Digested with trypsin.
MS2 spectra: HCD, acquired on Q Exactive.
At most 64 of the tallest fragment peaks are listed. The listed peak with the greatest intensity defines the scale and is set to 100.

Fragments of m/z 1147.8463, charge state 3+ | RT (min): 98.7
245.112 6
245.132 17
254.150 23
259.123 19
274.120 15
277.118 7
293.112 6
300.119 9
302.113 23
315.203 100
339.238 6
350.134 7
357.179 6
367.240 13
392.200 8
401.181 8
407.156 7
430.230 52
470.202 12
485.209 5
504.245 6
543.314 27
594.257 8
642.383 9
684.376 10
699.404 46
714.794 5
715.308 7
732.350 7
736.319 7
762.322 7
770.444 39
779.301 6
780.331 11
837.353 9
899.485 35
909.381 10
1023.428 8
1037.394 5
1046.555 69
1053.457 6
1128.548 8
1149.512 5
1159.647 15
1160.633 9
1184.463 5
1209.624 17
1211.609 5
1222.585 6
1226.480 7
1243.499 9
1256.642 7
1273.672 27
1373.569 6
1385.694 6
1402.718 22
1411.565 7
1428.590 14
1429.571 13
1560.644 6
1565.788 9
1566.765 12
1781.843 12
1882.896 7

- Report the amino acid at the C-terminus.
  Residue: lysine (K).

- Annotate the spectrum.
  315.203 (y3) | 1046.555 (y10) | 430.230 (y4) | 699.404 (y7) | 770.444 (y8) | 899.485 (y9) | 1273.672 (y12) | 543.314 (y5) | 302.113 (internal DW) | 1402.718 (y13) | 245.132 (b2) | 1159.647 (y11) | 274.120 (internal DW-CO) | 1428.590 (b12) | 1781.843 (y16) | 780.331 (b6) | 909.381 (b7) | 642.383 (y6) | 1565.788 (y14) | 1243.499 (b10) | 1023.428 (b8) | 594.257 (b5) | 392.200 (b3) | 1882.896 (y17) | 1411.565 (b12-NH3) | 407.156 (internal YEN) | 1226.480 (b10-NH3) | 762.322 (b6-H2O) | 350.134 (internal FSD) | 1256.642 (y12-NH3) | 277.118 (internal FE) | 293.112 (internal YE) | 1385.694 (y13-NH3) | 504.245 (internal ENLF) | 357.179 (internal ENL)

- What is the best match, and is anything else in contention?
  1) IMFSDWENGYNAMTDTYENLFEAGVIDPAK [firm]

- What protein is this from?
  Chaperonin 60 subunit alpha 1, chloroplastic (CPN60A1, P21238, Arabidopsis thaliana), residues 515 to 544; it is shared, with other genes numbering 2.

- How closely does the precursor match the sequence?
  With a calculated m/z of 1147.8478, the error comes to -1.3 ppm.

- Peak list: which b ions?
  b2, b3, b5, b6, b7, b8, b10 and b12.

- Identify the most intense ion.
  The signal at m/z 315.203 corresponds to y3, namely the last 3 residues (PAK), charge 1+.